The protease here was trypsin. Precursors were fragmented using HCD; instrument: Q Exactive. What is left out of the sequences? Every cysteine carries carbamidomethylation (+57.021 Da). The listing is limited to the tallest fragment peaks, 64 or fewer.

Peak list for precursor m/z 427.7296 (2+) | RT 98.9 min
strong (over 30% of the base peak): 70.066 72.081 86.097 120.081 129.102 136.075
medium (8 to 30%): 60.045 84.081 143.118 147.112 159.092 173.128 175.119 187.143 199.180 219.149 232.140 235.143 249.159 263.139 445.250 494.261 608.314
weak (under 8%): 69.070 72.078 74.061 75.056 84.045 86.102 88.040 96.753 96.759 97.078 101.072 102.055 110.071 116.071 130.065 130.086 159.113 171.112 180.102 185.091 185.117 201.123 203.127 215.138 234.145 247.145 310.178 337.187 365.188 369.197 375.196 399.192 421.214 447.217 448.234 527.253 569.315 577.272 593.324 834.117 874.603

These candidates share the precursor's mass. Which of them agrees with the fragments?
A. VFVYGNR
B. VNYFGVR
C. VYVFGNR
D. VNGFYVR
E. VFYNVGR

E

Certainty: 85%
Ion assignments: immonium V 72.081, immonium F 120.081, immonium Y 136.075, y1 175.119, a2 219.149, y2 232.140, b2 247.145, y4 445.250, y5 608.314